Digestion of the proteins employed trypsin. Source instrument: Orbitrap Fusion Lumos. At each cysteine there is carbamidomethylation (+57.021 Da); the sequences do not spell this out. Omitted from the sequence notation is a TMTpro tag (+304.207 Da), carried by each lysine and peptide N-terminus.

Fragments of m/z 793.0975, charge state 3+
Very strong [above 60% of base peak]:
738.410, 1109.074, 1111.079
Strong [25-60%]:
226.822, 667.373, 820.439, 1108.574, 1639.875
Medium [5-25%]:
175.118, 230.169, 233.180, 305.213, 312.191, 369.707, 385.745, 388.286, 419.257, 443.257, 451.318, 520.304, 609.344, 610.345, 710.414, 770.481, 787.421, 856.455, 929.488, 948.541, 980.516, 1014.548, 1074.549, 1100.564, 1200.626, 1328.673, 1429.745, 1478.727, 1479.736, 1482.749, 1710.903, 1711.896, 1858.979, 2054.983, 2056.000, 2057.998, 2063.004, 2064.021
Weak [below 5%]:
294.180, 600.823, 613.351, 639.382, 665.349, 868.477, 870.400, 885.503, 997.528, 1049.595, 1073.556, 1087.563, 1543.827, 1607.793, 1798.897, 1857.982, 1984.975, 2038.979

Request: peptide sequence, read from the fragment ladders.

Precursor record: m/z 793.0975 | charge 3+ | neutral mass 2376.271 Da.

With water plus a proton (19.018) as the starting point, the y ladder from the C-terminus reads:
y1 175.118: +156.100 = R
y3 770.481: +595.363 = a gap that fits K(+304.21) + Y (order open)
y4 885.503: +115.022 = D
y5 1014.548: +129.045 = E
y6 1200.626: +186.078 = W
y7 1328.673: +128.047 = Q
y? 1639.875: +311.202 = a stretch of undetermined residues
y? 1710.903: +71.028 = A
y? 1857.982: +147.079 = F
What is left from the last y ion to MH+: 519.30 = a gap that fits N + T, or Q + S, after taking off the terminal +304.21 (order open)

b series, read from the N-terminus, beginning at a proton (1.007):
b1 419.257: +418.250 = N with the terminal +304.21
b2 520.304: +101.047 = T
b3 667.373: +147.069 = F
b4 738.410: +71.037 = A
b6 948.541: +210.131 = a gap that fits L/I + P (order open)
b7 1049.595: +101.054 = T
b? 1607.793: +558.198 = a stretch of undetermined residues
Final b -> MH+ less water: 751.47 = a stretch of undetermined residues

Sequence with mass gaps: NTFA[210.131]TQWED[595.363]R.

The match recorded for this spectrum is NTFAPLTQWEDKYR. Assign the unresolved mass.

The gap of 210.131 is PL, calculated 210.137.
The gap of 595.363 is K(tmtpro)Y, calculated 595.365.
Its calculated mass is 2376.272 Da, and the precursor gives 2376.271.

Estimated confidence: firm, 99%
Peaks accounted for: y1+ at 175.12, internal PLT-H2O at 294.18, whole tag at 305.21, internal PLT at 312.19, y3++ at 385.75, b1+ at 419.26, y4++ at 443.26, b2+ at 520.30, y6++ at 600.82, a3+ at 639.38, b3+ at 667.37, a4+ at 710.41, b4+ at 738.41, y3+ at 770.48, parent-NH3+++ at 787.42, y10++ at 820.44, y4-NH3+ at 868.48, y4+ at 885.50, y12++ at 929.49, b6+ at 948.54, y5-NH3+ at 997.53, y5+ at 1014.55, b7+ at 1049.60, y6+ at 1200.63, y7+ at 1328.67, y8+ at 1429.75, b11+ at 1607.79, y10+ at 1639.88, y11+ at 1710.90, y11+ isotope at 1711.90, y12+ at 1857.98, y12+ isotope at 1858.98